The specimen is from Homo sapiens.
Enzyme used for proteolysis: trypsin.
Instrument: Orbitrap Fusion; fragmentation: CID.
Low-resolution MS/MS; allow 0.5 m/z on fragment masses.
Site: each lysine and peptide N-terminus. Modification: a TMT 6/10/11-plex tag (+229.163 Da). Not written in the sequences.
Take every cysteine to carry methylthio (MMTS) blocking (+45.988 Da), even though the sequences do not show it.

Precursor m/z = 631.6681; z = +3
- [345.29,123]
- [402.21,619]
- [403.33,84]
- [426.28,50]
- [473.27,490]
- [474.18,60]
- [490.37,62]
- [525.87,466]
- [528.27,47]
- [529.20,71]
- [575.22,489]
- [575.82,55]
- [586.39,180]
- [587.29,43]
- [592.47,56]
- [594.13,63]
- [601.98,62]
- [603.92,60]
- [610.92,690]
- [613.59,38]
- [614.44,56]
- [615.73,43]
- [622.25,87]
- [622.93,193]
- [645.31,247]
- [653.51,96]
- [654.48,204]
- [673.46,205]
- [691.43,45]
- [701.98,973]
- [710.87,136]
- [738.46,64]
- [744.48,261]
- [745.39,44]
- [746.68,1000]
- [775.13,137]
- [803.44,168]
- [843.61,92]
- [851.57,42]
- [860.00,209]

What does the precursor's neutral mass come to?
Using (m/z − 1.00728) × 3, the mass is 1891.982 Da.

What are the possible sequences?
QCSSGLQAVASIAGGIR, 0.99

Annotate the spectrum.
mz,ion
345.29,y3 +GIR
402.21,y4 +G
473.27,y5 +A
586.39,y6 +I
673.46,y7 +S
744.48,y8 +A
843.61,y9 +V
594.13,b3 +QCS
738.46,b5 +SG
525.87,b8 2+ +LQA
575.22,b9 2+ +V
610.92,b10 2+ +A
654.48,b11 2+ +S
710.87,b12 2+ +I
746.68,b13 2+ +A
775.13,b14 2+ +G
803.44,b15 2+ +G
860.00,b16 2+ +I
601.98,b10-H2O 2+
645.31,b11-H2O 2+
701.98,b12-H2O 2+
403.33,y4 iso1
474.18,y5 iso1
587.29,y6 iso1
745.39,y8 iso1

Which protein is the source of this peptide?
3-ketoacyl-CoA thiolase, peroxisomal (ACAA1, P09110), residues 122 to 138.

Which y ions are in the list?
y3, y4, y5, y6, y7, y8 and y9.